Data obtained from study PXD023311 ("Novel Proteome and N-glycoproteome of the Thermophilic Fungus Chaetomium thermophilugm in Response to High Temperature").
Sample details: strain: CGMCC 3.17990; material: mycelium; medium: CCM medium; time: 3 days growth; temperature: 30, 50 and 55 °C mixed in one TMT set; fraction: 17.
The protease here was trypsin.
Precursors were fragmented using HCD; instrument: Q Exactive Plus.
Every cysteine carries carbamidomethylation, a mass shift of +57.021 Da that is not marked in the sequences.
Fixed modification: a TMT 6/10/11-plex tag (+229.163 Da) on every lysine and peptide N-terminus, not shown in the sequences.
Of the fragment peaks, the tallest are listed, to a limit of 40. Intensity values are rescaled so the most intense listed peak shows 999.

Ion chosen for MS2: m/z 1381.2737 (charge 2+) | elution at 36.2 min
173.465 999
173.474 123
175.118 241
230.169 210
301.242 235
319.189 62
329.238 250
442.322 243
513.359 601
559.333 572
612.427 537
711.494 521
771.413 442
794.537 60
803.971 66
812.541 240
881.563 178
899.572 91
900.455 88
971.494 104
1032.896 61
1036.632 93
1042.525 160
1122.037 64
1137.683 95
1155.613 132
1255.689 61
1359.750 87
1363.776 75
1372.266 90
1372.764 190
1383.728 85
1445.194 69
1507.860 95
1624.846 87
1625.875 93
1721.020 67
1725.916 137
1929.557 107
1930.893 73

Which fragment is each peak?
b3 513.36, y4 559.33, b4 612.43, b5 711.49, y6 771.41, b1 329.24, b2 442.32, y1 175.12, b6 812.54, a1 301.24, whole tag 230.17, precursor-NH3^2 1372.76, b7-H2O 881.56, y9 1042.53, y15 1725.92, y10 1155.61, y8 971.49, b9 1137.68, b12 1507.86, b8 1036.63, b7 899.57, precursor-H2O^2 1372.27, y7 900.46, b13^2 803.97, b6-H2O 794.54

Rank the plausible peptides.
VLAVVTSHTIEQVLAAEPDWVVR
Estimated confidence: 0.99

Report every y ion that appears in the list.
y1, y4, y6, y7, y8, y9, y10 and y15.

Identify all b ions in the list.
b1, b2, b3, b4, b5, b6, b7, b8, b9, b12 and b13.

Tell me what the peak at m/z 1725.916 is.
The annotation at m/z 1725.916 is y15, which stands for the last 15 residues (TIEQVLAAEPDWVVR), charge 1+.